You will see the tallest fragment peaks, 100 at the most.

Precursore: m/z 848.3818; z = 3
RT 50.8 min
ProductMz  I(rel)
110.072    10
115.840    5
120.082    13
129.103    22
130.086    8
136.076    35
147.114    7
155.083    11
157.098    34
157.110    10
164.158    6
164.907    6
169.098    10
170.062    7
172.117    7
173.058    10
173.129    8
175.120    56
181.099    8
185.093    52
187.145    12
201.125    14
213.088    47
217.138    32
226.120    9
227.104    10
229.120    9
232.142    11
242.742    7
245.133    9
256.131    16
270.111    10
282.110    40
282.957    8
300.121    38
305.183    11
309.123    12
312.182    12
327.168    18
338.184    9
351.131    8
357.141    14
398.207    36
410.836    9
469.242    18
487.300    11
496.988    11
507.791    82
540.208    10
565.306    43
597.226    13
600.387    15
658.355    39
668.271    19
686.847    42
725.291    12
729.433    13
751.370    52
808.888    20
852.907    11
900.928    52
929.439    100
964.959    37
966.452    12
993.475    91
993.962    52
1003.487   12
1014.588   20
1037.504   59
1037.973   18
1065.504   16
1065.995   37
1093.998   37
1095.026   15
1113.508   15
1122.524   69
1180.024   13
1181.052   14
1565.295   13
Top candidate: SPDGGGSGAGPSDEAGDDERELALQR, confident
Molecular formula: C100H159N33O45 | Monoisotopic mass: 2542.1168 Da | Mass error: +2.7 ppm | Matched intensity: 61% | Backbone bonds with an ion: 17 of 25 | Precursor neutral mass: 2542.124 Da | Stretches of unproven order: S1-P2, G6-S7, P11-S12, A15-D17, E19-R20, A23-Q25
Annotated peaks:
m/z 155.08: int GP
m/z 157.10: a2
m/z 157.11: y1-18
m/z 173.06: int DG
m/z 175.12: y1
m/z 185.09: b2
m/z 213.09: int PD
m/z 226.12: int AGP
m/z 270.11: int PDG
m/z 282.11: b3-18
m/z 300.12: b3
m/z 357.14: b4
m/z 487.30: y4
m/z 507.79: y8^2+
m/z 540.21: b7-18
m/z 565.31: y9^2+
m/z 597.23: b8-18
m/z 600.39: y5
m/z 668.27: b9-18
m/z 686.85: y12^2+
m/z 725.29: b10-18
m/z 729.43: y6
m/z 751.37: y13^2+
m/z 808.89: y14^2+
m/z 900.93: y16^2+
m/z 929.44: y17^2+
m/z 964.96: y18^2+
m/z 993.48: y19^2+
m/z 1014.59: y8
m/z 1065.50: y21^2+
m/z 1094.00: y22^2+
m/z 1113.51: y23-18^2+
m/z 1122.52: y23^2+
m/z 1180.02: y24^2+

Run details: Sampled organism(s): Homo sapiens. The spectra were recorded with HCD fragmentation.